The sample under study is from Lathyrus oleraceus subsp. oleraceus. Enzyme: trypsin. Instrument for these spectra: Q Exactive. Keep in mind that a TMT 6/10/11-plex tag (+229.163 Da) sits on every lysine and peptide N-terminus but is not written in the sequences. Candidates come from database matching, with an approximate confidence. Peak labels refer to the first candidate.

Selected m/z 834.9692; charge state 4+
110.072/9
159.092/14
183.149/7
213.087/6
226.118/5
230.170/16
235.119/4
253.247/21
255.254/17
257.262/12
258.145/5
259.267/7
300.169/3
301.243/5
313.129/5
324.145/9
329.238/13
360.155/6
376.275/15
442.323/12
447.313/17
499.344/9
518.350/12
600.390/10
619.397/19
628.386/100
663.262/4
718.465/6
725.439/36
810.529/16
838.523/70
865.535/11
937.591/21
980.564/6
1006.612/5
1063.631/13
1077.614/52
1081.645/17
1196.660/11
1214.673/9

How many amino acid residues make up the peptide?
It has 27 residues.

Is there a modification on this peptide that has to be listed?
No modification to report.

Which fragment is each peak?
110.07: imm H; 159.09: imm W; 213.09: internal PD; 230.17: whole tag; 235.12: internal HP; 258.15: internal SGL; 300.17: internal WL; 301.24: a1+; 324.15: internal WH; 329.24: b1+; 360.16: internal PDF; 376.28: y1+; 442.32: b2+; 447.31: y2+; 499.34: b3+; 518.35: y3+; 600.39: a4+; 619.40: y4+; 628.39: b4+; 718.47: y5+; 725.44: b5+; 810.53: a6+; 838.52: b6+; 865.54: y6+; 937.59: b7+; 980.56: y7+; 1006.61: b8-H2O+; 1063.63: b9-H2O+; 1077.61: y8+; 1081.65: b9+; 1196.66: y9-H2O+; 1214.67: y9+

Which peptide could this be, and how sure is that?
VIGEPIVSGLALDGSWLWHPDFVTAAK
Est. probability: 0.99
Also possible: none close

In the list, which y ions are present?
y1, y2, y3, y4, y5, y6, y7, y8 and y9.

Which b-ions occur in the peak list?
b1, b2, b3, b4, b5, b6, b7 and b9.